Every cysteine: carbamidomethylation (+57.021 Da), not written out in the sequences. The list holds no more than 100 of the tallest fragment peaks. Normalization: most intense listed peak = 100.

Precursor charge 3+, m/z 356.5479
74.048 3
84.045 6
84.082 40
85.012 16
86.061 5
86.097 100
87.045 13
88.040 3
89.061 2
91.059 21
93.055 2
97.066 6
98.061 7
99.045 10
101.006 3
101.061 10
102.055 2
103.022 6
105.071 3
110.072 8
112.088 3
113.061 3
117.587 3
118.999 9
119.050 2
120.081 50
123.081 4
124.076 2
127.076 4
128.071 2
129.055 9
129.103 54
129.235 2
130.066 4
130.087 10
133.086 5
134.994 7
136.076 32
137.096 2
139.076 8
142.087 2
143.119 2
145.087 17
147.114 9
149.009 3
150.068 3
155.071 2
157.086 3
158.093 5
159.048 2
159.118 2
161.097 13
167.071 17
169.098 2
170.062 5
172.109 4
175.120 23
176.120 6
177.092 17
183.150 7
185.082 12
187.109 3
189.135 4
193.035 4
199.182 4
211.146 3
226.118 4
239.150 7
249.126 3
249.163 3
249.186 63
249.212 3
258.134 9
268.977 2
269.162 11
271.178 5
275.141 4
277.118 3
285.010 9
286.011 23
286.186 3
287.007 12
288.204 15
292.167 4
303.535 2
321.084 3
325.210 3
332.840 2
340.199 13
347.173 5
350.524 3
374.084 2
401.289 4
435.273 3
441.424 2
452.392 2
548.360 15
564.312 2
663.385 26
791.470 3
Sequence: LYKDFLLR
Reliability: 99%
Other possibilities: none
Modifications: none; Molecular formula: C52H82N12O12; Monoisotopic mass: 1066.6175 Da; Cleavages seen: 6 of 7; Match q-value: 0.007; Protein match: Putative phosphoglucomutase (pgm, A0A6G7GY81); Stretches of unproven order: L1-Y2
Interpreted peaks: {"84.082": "Imm-K-NH3", "86.097": "Imm-L/I", "88.040": "Imm-D", "112.088": "Imm-R-NH3", "120.081": "Imm-F", "136.076": "Imm-Y", "158.093": "y1-NH3", "175.120": "y1", "249.163": "a2", "271.178": "y2-NH3", "288.204": "y2", "401.289": "y3", "548.360": "y4", "663.385": "y5", "791.470": "y6"}

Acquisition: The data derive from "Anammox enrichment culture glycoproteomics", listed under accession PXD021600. Species listed for the study: Candidatus Kuenenia stuttgartensis and Candidatus Brocadia sapporoensis. The sample: material: enrichment culture biomass. Digest: trypsin. Instrument: Q Exactive (fragmentation by HCD).